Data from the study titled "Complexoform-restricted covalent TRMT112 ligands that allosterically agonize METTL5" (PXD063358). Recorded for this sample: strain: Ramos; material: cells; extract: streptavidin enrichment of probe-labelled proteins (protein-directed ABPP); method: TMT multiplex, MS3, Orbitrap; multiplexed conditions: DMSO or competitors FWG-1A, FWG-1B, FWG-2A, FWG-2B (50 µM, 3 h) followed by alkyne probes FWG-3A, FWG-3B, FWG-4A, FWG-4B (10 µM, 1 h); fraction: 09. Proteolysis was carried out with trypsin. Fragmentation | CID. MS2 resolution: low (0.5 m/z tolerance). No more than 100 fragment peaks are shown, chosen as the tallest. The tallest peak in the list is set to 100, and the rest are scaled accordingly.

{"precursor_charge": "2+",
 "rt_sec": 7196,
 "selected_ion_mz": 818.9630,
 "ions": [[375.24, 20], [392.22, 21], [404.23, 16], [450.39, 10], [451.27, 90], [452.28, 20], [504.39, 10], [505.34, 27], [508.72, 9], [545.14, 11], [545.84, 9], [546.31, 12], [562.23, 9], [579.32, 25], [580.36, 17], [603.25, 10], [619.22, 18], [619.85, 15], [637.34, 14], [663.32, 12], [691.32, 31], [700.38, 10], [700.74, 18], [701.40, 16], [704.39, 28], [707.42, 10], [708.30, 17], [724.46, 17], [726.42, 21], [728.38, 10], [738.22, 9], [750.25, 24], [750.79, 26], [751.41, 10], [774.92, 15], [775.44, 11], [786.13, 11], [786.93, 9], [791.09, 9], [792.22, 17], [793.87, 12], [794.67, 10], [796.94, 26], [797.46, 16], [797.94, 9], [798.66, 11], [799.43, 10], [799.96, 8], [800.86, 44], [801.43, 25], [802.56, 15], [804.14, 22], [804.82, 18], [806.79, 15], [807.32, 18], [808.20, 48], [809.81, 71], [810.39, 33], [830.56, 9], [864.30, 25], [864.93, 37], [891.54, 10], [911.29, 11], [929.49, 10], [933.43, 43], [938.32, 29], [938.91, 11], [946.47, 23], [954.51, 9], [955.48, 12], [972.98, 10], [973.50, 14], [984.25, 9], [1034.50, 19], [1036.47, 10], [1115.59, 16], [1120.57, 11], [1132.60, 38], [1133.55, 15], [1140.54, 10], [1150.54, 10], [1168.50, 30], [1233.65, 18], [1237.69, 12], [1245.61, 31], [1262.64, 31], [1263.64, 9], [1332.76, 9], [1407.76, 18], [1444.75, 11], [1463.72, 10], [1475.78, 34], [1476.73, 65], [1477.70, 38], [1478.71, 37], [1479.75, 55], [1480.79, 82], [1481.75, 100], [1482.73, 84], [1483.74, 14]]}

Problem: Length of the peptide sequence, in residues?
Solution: Number of residues: 11.

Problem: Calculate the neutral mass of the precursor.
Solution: Evaluating 2 × (m/z − 1.00728) gives 1635.911 Da.

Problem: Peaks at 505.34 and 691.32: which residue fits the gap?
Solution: The gap is 185.98, which matches tryptophan (W), residue mass 186.08.

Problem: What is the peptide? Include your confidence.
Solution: (+304.21)-SLWEITVESLR [confident, 99%]

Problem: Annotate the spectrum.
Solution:
mz,ion
375.24,y3 +SLR
603.25,y5 +VE
704.39,y6 +T
946.47,y8 +EI
1132.60,y9 +W
1245.61,y10 +L
392.22,b1 +(+304.21)-S
505.34,b2 +L
691.32,b3 +W
933.43,b5 +EI
1034.50,b6 +T
1262.64,b8 +VE
929.49,y8-NH3
1115.59,b7-H2O
1444.75,b10-H2O
663.32,a3
809.81,precursor-H2O++
1263.64,b8 13C

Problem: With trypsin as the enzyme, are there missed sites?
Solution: Missed cleavages: none.

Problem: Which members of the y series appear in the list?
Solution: y3, y5, y6, y8, y9 and y10.